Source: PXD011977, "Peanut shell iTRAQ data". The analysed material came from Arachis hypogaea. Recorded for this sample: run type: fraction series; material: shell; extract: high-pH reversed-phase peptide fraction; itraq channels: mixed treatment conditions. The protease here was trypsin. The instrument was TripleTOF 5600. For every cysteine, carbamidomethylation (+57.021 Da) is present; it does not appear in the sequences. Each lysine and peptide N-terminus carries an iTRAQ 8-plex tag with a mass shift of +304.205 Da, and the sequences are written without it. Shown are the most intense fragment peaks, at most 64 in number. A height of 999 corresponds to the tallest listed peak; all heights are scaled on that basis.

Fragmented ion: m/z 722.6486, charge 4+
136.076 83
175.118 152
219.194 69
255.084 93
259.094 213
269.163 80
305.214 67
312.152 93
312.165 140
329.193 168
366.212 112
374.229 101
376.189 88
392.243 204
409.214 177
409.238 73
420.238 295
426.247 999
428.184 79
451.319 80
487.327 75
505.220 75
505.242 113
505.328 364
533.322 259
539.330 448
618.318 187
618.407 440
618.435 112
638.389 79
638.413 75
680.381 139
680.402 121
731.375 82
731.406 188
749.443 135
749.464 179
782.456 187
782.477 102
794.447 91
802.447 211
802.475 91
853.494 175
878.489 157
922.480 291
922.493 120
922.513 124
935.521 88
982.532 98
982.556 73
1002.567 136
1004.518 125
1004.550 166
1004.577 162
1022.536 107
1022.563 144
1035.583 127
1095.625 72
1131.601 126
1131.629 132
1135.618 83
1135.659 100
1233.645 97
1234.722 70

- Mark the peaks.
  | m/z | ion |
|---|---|
| 175.12 | y1 |
| 305.21 | intact tag |
| 312.17 | y3-NH3 |
| 329.19 | y3 |
| 392.24 | b1 |
| 409.21 | y4-NH3 |
| 426.25 | y4 |
| 487.33 | b2-H2O |
| 505.33 | b2 |
| 539.33 | y5 |
| 618.41 | b3 |
| 638.39 | y6 |
| 749.44 | b4 |
| 782.46 | y8 |
| 853.49 | y9 |
| 878.49 | b5 |
| 935.52 | b6 |
| 982.53 | y10 |
| 1004.55 | b7-H2O |
| 1022.54 | b7 |
| 1095.63 | y11 |
| 1135.62 | b8 |
| 1234.72 | b9 |

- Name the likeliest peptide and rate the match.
  - SILMEGSLVETQSILEAGSVLPPGR [0.99]

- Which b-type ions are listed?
  b1, b2, b3, b4, b5, b6, b7, b8 and b9.

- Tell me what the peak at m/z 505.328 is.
  For m/z 505.328, the assignment is b2: the first 2 residues (SI), charge 1+.

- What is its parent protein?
  Uncharacterized protein (Ahy_B03g064011, A0A444ZYG1), residues 165 to 189.

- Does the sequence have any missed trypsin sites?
  There are none.